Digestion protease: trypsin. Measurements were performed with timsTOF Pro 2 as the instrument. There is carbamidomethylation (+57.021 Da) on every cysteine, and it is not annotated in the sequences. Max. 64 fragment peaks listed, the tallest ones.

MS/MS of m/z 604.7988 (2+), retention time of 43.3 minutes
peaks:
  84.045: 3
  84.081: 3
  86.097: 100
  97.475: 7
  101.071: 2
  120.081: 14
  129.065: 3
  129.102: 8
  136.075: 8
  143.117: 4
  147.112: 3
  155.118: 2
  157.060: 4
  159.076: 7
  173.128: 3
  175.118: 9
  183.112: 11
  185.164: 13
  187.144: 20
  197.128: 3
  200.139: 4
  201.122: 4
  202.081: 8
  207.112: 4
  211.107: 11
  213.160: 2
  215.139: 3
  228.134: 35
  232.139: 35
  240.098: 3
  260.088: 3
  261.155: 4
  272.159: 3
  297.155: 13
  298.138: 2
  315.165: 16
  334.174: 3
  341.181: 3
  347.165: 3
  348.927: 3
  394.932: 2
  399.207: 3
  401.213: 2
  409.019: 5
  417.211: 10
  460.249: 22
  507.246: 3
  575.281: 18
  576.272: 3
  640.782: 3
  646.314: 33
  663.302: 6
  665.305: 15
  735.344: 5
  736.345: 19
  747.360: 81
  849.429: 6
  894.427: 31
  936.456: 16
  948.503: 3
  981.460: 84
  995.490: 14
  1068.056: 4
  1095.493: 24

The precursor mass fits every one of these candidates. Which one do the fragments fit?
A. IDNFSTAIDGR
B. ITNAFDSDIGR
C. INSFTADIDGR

C: INSFTADIDGR. Matches (b and y ions) = 5 for A, 5 for B and 12 for C.

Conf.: secure
Fragment matches: immonium L/I 86.097, y9 981.460, y7 747.360, y2 232.139, b2 228.134, y6 646.314, y8 894.427, y10 1095.493, y4 460.249, y5 575.281, b3 315.165, immonium F 120.081, b3-H2O 297.155, b2-NH3 211.107, y1 175.118, internal-NS 202.081, a2 200.139, y3 347.165, b3-NH3 298.138